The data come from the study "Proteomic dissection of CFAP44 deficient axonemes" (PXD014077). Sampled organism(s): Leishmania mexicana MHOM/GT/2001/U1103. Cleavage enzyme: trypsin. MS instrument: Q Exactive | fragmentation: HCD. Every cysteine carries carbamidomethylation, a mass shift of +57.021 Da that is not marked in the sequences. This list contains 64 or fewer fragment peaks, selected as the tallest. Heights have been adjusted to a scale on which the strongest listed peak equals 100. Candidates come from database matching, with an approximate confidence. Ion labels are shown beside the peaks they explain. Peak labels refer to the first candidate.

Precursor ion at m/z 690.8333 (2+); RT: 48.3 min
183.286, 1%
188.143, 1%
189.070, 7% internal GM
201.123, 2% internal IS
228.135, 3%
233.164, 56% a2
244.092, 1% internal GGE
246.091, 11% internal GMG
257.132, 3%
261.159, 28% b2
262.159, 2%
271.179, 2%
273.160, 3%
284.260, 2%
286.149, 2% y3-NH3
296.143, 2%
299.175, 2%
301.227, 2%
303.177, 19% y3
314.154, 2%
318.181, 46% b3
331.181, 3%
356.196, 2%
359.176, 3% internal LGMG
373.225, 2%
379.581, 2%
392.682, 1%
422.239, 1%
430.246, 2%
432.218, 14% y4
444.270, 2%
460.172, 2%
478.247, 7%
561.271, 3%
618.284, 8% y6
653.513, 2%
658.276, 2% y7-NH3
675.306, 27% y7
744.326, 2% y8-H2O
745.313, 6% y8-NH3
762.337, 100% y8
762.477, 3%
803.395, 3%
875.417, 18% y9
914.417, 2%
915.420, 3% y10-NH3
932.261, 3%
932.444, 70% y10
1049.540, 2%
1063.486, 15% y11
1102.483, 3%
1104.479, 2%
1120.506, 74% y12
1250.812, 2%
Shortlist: {"FLGMGISGGEEGAR": "99%"}
Elemental formula: C58H93N17O20S | Precursor mass error: +1.2 ppm | Backbone bonds with an ion: 9 of 13 | Source protein: 6-phosphogluconate dehydrogenase, decarboxylating (LMXM_34_3340, E9B6L3) | Observed mass: 1379.652 Da | Stretches of unproven order: F1-L2, G9-E10, G12-R14